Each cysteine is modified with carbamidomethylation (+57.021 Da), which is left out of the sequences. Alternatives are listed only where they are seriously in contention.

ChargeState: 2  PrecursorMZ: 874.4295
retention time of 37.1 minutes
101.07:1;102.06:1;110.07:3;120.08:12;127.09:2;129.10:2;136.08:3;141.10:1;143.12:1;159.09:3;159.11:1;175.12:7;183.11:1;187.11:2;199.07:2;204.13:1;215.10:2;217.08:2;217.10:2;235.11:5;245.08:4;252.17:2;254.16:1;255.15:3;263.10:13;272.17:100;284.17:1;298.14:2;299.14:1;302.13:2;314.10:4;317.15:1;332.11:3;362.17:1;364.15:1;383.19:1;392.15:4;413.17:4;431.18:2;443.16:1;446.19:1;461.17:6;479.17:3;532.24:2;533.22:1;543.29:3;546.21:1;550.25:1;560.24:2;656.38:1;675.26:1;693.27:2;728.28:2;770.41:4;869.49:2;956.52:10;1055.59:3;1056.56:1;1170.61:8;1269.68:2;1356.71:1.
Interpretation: FDESVDVSVNLGVDPR - 99%
PTMs: none
Chemical formula: C75H118N20O28
Calculated mass: 1746.8424 Da
Intensity explained: 83%
Bonds covered: 12 of 15
Stretches of unproven order: F1-D2, G12-D14
Ions assigned:
272.17	y2
263.10	b2
120.08	imm F
956.52	y9
1170.61	y11
175.12	y1
461.17	b4-H2O
235.11	a2
770.41	y7
314.10	int DES-H2O
392.15	b3
245.08	int DE
479.17	b4
1055.59	y10
332.11	int DES
255.15	y2-NH3
543.29	y5
869.49	y8
302.13	int SVD
187.11	int SV
1269.68	y12
199.07	int ES-H2O
693.27	b6
215.10	int VD
217.08	int ES
560.24	b5-H2O
254.16	y2-H2O
656.38	y6
102.06	imm E
159.11	int SV-CO
1356.71	y13
675.26	b6-H2O
364.15	a3

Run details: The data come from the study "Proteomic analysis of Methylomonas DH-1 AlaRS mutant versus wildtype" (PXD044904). Sample from Methylomonas sp. The protease used was trypsin. MS instrument: Q Exactive Plus | fragmentation: HCD.